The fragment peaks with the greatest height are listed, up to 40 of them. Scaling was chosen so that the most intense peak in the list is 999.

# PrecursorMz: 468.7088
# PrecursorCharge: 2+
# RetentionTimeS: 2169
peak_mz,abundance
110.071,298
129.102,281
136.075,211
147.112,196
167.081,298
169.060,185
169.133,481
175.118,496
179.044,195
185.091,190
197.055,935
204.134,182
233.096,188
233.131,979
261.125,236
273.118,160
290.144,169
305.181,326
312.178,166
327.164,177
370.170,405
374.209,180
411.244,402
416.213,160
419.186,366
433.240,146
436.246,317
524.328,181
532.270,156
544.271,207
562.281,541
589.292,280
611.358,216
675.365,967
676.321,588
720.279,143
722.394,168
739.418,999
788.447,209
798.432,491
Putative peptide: EMSGLEDR
Confidence: confident, 99%
PTMs: none
Theoretical neutral mass: 935.4018 Da
Precursor mass error: +1.3 ppm
Share of listed intensity explained: 18%
Bonds covered: 6 of 7
Measured neutral mass: 935.403 Da
Stretches of unproven order: E1-M2
Matched peaks: y1 at 175.118; y2 at 290.144; y3 at 419.186; y4 at 532.270; y5 at 589.292; y6 at 676.321; y2-17 at 273.118; a2 at 233.096

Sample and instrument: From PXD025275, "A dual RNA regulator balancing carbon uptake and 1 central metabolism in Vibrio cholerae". Species sampled: Vibrio cholerae O1 biovar El Tor str. N16961. Sample details: material: cell lysate immunoprecipitate; genotype: wild type with empty vector control; treatment: anti-FLAG pull-down; medium: LB; time: mid-log phase. Digestion of the proteins employed trypsin. Peptides were fragmented with HCD and the spectra were recorded on Q Exactive Plus.